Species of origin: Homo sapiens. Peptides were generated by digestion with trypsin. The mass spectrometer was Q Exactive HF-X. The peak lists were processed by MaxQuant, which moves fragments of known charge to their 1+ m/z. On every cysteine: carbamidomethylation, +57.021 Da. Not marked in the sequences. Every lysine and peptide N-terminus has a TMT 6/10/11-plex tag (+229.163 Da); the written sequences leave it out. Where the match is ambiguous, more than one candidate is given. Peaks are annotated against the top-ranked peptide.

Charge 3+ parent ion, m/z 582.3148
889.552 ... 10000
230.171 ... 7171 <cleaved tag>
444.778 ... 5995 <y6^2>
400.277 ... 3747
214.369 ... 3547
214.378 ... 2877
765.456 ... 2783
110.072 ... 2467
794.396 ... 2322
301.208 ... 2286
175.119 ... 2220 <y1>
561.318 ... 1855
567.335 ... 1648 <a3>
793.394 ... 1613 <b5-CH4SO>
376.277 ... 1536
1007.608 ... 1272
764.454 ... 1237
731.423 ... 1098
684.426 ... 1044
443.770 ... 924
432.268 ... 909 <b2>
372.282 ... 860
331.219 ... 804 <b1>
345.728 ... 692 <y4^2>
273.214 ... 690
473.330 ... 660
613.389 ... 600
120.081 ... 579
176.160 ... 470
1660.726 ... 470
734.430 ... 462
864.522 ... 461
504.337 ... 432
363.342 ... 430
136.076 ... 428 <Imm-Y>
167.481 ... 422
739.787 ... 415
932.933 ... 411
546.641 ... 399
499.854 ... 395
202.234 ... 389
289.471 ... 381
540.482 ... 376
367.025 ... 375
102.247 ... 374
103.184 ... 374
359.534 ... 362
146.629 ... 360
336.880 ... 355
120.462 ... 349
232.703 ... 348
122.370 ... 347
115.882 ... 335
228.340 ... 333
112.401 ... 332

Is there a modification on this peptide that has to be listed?
Yes, it bears oxidation on M4.

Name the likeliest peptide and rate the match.
TTYM(ox)DPTGKTR
Confidence: good

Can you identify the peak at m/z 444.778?
m/z 444.778 is due to y6^2, that is, the last 6 residues (PTGKTR), charge 2+.

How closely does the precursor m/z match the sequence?
m/z calculated: 582.3150. Resulting error: -0.3 ppm.